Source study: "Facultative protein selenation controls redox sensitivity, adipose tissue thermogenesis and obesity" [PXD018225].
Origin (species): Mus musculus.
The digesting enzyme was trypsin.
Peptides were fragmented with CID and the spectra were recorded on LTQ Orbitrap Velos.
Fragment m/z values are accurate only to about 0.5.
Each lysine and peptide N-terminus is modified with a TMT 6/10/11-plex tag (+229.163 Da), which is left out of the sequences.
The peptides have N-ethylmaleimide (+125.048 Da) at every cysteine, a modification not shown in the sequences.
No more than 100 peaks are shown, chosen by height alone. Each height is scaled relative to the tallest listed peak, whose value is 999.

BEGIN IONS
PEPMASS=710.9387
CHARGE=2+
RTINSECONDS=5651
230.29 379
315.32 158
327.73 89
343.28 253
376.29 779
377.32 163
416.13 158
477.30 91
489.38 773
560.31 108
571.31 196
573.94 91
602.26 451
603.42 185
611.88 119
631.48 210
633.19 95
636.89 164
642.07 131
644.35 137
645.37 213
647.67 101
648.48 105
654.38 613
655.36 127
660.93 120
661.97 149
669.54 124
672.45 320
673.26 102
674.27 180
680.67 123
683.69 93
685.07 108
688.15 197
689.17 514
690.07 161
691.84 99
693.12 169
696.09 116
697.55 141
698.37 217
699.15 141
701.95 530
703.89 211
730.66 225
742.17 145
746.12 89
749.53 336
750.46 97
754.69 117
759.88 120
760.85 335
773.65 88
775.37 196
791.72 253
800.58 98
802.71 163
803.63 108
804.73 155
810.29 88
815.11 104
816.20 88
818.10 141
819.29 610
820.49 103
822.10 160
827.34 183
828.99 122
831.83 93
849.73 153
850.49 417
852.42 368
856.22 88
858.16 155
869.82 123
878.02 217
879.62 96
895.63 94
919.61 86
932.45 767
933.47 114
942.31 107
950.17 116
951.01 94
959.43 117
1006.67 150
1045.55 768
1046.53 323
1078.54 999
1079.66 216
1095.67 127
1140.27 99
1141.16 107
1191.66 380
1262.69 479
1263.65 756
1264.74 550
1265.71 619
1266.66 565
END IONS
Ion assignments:
a1: 315.32
b1: 343.28
y1: 376.29
y1 iso1: 377.32
y2: 489.38
b2: 571.31
y3: 602.26
y3 iso1: 603.42
a3: 644.35
b3-H2O: 654.38
b3-H2O iso1: 655.36
b3: 672.45
b3 iso1: 673.26
precursor-H2O++: 701.95
y4: 749.53
y4 iso1: 750.46
b4: 819.29
y5: 850.49
b5: 932.45
b5 iso1: 933.47
b6: 1045.55
b6 iso1: 1046.53
y6: 1078.54
y6 iso1: 1079.66
Assignment: LCTFILK
Posterior probability: 99%
Mods: only the fixed ones
Formula: C62[13C]8H115N11[15N]2O15S
Calculated mass: 1419.8565 Da
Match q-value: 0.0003
Protein match: Eukaryotic translation initiation factor 5 (Eif5, P59325)
Residues: 137-143
Observed mass: 1419.863 Da
Residues whose order the peaks leave open: none